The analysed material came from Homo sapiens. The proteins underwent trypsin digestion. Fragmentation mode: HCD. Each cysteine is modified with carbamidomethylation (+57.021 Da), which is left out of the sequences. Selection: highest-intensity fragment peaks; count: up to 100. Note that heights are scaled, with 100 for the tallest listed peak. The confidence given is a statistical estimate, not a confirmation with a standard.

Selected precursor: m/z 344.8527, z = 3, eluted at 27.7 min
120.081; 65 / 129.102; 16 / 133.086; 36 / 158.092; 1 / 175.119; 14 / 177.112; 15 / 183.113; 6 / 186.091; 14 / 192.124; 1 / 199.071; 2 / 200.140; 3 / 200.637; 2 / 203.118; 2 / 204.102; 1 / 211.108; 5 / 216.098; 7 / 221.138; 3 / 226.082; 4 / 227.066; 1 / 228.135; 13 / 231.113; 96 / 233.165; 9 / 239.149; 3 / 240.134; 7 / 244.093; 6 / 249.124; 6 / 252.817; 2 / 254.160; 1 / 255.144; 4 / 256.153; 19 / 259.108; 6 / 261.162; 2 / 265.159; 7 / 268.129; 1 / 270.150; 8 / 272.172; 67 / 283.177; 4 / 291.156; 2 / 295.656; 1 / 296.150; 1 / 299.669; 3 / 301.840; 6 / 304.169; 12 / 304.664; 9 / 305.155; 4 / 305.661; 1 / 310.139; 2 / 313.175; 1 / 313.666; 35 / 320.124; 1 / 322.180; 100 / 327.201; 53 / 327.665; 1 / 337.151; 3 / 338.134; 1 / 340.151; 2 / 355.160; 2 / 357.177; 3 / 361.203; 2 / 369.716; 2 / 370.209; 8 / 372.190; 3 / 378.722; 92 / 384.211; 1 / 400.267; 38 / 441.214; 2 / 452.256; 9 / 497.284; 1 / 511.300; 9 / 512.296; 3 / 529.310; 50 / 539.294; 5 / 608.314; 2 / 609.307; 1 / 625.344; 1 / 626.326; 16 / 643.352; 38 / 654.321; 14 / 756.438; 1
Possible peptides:
#1 EFLNEKPR: firm
Modified residues: none; Elemental formula: C46H73N13O14; Theoretical neutral mass: 1031.5400 Da; From protein: Protein kinase C theta type (PRKCQ, Q04759); Protein positions: 667-674; Precursor neutral mass: 1031.536 Da; Stretches of unproven order: none
Labelled peaks:
mz,ion
322.180,y_5^2
378.722,y_6^2
272.172,y_2
120.081,immonium F
529.310,y_4
643.352,y_5
400.267,y_3
313.666,y_5-NH3^2
256.153,y_4-H2O^2
626.326,y_5-NH3
175.119,y_1
228.135,internal LN
233.165,internal FL-CO
452.256,y_7^2
511.300,y_4-H2O
370.209,y_6-NH3^2
265.159,y_4^2
216.098,internal NE-CO
249.124,a_2
244.093,internal NE
301.840,y_7^3
259.108,b_2-H2O
226.082,internal NE-H2O
255.144,y_2-NH3
357.177,internal LNE
200.140,internal LN-CO
372.190,b_3-H2O
200.637,y_3^2
369.716,y_6-H2O^2
261.162,internal FL
252.817,y_6^3
192.124,y_3-NH3^2
254.160,y_2-H2O
756.438,y_6
313.175,y_5-H2O^2
158.092,y_1-NH3
625.344,y_5-H2O